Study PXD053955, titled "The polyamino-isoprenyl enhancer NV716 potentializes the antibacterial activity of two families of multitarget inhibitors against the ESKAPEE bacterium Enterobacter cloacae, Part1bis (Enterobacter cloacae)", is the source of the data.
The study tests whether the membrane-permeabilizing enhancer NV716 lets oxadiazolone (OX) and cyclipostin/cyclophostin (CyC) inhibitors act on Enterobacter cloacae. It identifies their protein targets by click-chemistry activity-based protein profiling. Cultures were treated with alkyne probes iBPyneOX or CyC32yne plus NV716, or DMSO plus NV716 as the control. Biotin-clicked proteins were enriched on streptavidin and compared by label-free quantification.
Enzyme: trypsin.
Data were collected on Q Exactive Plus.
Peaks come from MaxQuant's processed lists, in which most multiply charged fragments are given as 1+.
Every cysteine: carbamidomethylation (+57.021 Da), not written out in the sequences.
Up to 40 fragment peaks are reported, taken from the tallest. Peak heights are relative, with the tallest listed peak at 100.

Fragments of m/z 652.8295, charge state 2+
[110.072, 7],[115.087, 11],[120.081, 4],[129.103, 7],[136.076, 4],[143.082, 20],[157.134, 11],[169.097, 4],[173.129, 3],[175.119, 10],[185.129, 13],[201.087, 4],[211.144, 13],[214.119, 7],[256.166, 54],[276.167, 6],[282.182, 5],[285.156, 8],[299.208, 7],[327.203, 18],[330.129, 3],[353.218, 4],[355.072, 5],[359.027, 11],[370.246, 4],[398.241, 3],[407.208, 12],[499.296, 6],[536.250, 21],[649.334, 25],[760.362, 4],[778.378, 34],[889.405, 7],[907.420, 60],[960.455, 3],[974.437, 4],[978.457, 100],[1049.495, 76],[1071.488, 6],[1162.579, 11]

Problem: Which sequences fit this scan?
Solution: AALAAEELEMTR
Match probability: 99%
Other candidates: n/a

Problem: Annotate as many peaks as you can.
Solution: 115.087 (a2), 143.082 (b2), 157.134 (int AL-CO), 175.119 (y1), 185.129 (int AL), 201.087 (int AE), 256.166 (b3), 276.167 (y2), 299.208 (a4), 327.203 (b4), 330.129 (int AEE), 370.246 (a5), 398.241 (b5), 407.208 (y3), 536.250 (y4), 649.334 (y5), 760.362 (y6-H2O), 778.378 (y6), 889.405 (y7-H2O), 907.420 (y7), 960.455 (y8-H2O), 978.457 (y8), 1049.495 (y9), 1162.579 (y10)

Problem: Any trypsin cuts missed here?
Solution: No missed cleavages.

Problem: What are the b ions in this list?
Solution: b2, b3, b4 and b5.